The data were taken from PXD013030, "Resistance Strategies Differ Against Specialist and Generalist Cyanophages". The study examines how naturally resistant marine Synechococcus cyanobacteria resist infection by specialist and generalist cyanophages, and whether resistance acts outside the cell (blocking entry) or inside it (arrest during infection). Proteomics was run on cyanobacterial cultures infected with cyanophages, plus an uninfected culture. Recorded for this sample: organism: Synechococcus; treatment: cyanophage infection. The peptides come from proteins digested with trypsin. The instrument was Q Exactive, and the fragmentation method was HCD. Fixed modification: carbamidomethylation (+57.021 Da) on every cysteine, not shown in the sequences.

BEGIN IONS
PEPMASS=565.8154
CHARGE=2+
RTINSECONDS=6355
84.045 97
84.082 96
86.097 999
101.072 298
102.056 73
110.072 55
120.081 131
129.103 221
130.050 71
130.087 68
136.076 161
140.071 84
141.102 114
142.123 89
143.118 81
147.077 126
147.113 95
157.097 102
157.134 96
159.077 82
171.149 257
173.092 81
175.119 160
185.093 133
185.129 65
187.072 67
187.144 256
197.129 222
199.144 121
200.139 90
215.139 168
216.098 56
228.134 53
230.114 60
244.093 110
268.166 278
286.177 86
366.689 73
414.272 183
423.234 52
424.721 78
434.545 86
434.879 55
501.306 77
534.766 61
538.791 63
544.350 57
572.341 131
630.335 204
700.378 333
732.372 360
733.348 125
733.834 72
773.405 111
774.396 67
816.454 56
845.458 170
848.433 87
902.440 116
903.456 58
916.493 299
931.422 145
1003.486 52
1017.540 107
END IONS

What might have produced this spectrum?
ITALCASPGLK
Estimated confidence: very strong

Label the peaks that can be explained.
147.113 (y1), 414.272 (y4), 501.306 (y5), 572.341 (y6), 732.372 (y7), 366.689 (y7 2+), 845.458 (y8), 423.234 (y8 2+), 916.493 (y9), 1017.540 (y10), 215.139 (b2), 286.177 (b3), 630.335 (b6), 129.103 (y1-H2O), 130.087 (y1-NH3), 197.129 (b2-H2O), 268.166 (b3-H2O), 187.144 (a2), 157.097 (internal SP-CO), 157.134 (internal AL-CO), 159.077 (internal AS), 173.092 (internal TA), 185.093 (internal SP), 185.129 (internal AL), 84.082 (K-NH3 immonium), 86.097 (L/I immonium)

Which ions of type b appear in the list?
b2, b3 and b6.